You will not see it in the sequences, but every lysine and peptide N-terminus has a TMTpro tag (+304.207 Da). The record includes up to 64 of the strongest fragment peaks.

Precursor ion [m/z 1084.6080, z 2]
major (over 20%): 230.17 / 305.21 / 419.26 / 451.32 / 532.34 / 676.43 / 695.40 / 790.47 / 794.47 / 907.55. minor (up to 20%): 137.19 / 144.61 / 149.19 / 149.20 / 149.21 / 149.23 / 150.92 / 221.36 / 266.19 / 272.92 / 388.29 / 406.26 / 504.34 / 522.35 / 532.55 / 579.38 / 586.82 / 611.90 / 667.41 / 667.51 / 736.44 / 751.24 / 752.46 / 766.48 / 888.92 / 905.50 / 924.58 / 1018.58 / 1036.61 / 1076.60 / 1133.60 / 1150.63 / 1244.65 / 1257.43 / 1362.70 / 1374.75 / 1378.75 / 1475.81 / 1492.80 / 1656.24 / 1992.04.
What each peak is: 451.32 [y1 +K] | 522.35 [y2 +A] | 579.38 [y3 +G] | 676.43 [y4 +P] | 790.47 [y5 +N] | 905.50 [y6 +D] | 1018.58 [y7 +L] | 1133.60 [y8 +D] | 1374.75 [y10 +LQ] | 419.26 [b1 +N] | 532.34 [b2 +I] | 695.40 [b3 +Y] | 794.47 [b4 +V] | 907.55 [b5 +L] | 1150.63 [b7 +QD] | 1378.75 [b9 +LD] | 1492.80 [b10 +N] | 1244.65 [y9-NH3] | 504.34 [a2] | 667.41 [a3] | 766.48 [a4] | 305.21 [tag ion]
Peptide call: NIYVLQDLDNPGAK, highly likely
PTMs: only the fixed ones
Backbone bonds with an ion: 13 of 13
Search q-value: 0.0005
Neutral mass: 2167.201 Da

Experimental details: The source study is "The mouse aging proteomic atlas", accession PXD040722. Source organism: Mus musculus. Conditions of this sample: strain: C57BL/6J; genotype: wild type; mixed in run: ages 6, 15, 24 and 30 months. The protease here was trypsin. Instrument used: Orbitrap Fusion Lumos.